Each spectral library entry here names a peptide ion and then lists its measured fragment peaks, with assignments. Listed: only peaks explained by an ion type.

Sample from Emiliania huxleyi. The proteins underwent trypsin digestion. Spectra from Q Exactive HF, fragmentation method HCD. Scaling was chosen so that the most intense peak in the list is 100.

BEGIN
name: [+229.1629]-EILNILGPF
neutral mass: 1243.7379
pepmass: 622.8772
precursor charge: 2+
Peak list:
(120.08,14) <immonium F>
(143.12,2) <internal LG-CO>
(155.08,43) <internal GP>
(166.09,7) <y1>
(171.11,1) <internal LG>
(200.14,1) <internal LN-CO>
(228.13,2) <internal LN>
(230.17,26) <intact tag>
(263.14,100) <y2>
(268.17,1) <internal LGP>
(302.15,2) <y3-H2O>
(320.16,14) <y3>
(331.22,8) <a1>
(359.21,26) <b1>
(444.30,8) <a2>
(472.30,23) <b2>
(557.39,3) <a3>
(585.38,18) <b3>
(671.43,6) <a4>
(699.42,40) <b4>
(784.51,4) <a5>
(812.51,9) <b5>
(925.59,3) <b6>
(982.61,2) <b7>
END
Assignment confidence: 99%